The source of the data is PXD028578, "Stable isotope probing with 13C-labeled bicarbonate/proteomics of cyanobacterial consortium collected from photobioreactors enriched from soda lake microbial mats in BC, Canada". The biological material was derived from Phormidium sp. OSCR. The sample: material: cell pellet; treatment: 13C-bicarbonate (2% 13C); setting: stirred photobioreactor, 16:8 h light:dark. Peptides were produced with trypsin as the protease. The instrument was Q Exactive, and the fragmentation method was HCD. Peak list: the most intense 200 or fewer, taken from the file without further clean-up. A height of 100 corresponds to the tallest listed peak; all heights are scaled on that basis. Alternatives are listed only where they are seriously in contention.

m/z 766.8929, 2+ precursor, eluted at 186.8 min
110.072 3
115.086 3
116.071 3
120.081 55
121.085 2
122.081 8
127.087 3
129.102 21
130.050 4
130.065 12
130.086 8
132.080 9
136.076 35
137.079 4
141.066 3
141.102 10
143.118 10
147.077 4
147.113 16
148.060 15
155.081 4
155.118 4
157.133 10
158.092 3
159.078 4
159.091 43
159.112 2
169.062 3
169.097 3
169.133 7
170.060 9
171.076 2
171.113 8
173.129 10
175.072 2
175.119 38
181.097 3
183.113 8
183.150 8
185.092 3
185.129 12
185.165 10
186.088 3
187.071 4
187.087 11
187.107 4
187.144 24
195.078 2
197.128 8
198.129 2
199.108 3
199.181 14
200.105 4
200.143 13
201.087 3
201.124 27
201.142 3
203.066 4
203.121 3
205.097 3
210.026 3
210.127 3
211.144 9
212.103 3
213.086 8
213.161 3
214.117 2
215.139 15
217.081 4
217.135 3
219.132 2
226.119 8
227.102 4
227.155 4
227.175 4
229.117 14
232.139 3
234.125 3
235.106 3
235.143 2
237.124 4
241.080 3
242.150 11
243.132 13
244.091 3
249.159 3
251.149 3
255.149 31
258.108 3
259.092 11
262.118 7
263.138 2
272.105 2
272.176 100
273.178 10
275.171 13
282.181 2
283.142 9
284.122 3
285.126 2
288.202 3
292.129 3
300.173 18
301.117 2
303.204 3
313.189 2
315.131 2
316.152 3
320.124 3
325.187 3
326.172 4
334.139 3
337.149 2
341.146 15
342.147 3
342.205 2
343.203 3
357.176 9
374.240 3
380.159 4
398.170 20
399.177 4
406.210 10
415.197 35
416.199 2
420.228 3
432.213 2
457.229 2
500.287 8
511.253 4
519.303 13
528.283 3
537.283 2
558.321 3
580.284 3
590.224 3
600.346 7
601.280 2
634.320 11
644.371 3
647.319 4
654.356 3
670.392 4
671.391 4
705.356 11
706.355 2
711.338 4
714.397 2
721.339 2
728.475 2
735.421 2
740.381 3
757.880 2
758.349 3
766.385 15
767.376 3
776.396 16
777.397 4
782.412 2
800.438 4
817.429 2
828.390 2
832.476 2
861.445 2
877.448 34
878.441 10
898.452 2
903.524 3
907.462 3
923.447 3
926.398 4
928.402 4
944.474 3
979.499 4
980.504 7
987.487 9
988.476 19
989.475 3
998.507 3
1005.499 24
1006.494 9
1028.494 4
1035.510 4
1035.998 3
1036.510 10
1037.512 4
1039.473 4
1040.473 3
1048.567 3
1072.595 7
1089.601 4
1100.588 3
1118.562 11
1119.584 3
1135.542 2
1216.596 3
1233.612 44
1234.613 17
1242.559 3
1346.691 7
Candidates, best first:
* WIDIQTAADLMGAK (near certain)
Modifications: none
Mass error: +0.5 ppm
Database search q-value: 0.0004
Stretches of unproven order: G12-A13
Peak assignments:
147.11,y1
275.17,y3
406.21,y4
519.30,y5
634.32,y6
705.36,y7
776.40,y8
877.45,y9
1005.50,y10
1233.61,y12
1346.69,y13
300.17,b2
415.20,b3
528.28,b4
129.10,y1-H2O
130.09,y1-NH3
201.12,y2-NH3
987.49,y10-H2O
988.48,y10-NH3
1100.59,y11-H2O
1216.60,y12-NH3
272.18,a2
500.29,a4
757.88,parent-H2O++
258.11,internal AAD
342.21,internal IDI
357.18,internal DIQ
159.09,immonium W
273.18,a2 M+1
416.20,b3 M+1
706.36,y7 M+1
777.40,y8 M+1
989.48,y10-NH3 M+1
1006.49,y10 M+1
1234.61,y12 M+1